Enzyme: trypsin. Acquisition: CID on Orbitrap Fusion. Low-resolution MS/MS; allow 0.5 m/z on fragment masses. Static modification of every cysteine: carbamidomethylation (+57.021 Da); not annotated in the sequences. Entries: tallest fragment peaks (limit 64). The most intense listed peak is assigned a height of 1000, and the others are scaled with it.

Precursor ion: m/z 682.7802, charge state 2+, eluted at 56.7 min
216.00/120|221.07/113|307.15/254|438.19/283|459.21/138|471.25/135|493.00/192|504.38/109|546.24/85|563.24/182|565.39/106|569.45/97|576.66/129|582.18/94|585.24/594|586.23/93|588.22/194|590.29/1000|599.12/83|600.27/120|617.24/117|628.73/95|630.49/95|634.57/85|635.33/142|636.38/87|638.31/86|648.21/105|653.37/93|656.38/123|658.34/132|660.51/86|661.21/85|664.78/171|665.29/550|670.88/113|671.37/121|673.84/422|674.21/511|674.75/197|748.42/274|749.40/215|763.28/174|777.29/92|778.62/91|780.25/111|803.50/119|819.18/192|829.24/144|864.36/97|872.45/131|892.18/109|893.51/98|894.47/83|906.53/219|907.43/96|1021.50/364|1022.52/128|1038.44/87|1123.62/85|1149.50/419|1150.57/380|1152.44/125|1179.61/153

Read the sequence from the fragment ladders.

A precursor at m/z 682.7802 with charge 2+ means a neutral mass of 1363.546 Da.

Reading the y ions from the C-terminus, with water plus a proton (19.018) as the start:
y2 307.15: +288.13 = a gap (could be C(+57.02) + K/Q, in either order)
y3 438.19: +131.04 = M
y4 585.24: +147.05 = F
y5 748.42: +163.18 = Y
y7 906.53: +158.11 = a gap (could be A + S, or G + T, in either order)
y8 1021.50: +114.97 = D
y9 1149.50: +128.00 = K/Q
What remains between the final y ion and the whole peptide (MH+)? 215.05 = a gap (could be K/Q + S, or N + T, in either order)

In the b series, reading runs from the N-terminus and begins at a proton (1.007):
b2 216.00: +214.99 = a gap (could be K/Q + S, or N + T, in either order)
b4 459.21: +243.21 = a gap (could be D + K/Q, or E + N, or G + W, or R + S, in either order)
b5 546.24: +87.03 = S
b6 617.24: +71.00 = A
b7 780.25: +163.01 = Y

Putting the steps together: (214.99 Da)(K/Q)DSAYFM(288.13 Da). This is not a full sequence.

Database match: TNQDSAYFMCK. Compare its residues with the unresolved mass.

The gap of 214.99 is TN, calculated 215.091.
The gap of 288.13 is C[+57.0215]K, calculated 288.126.
The whole peptide comes to 1363.554 Da, against 1363.546 measured.

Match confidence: high
Ions assigned: b2 = 216.00, y2 = 307.15, y3 = 438.19, b4 = 459.21, b5 = 546.24, y4 = 585.24, y4 iso1 = 586.23, b6-17 = 600.27, b6 = 617.24, precursor-18(2+) = 674.21, y5 = 748.42, b7-17 = 763.28, b7 = 780.25, y7 = 906.53, y7 iso1 = 907.43, y8 = 1021.50, y8 iso1 = 1022.52, y9 = 1149.50, y9 iso1 = 1150.57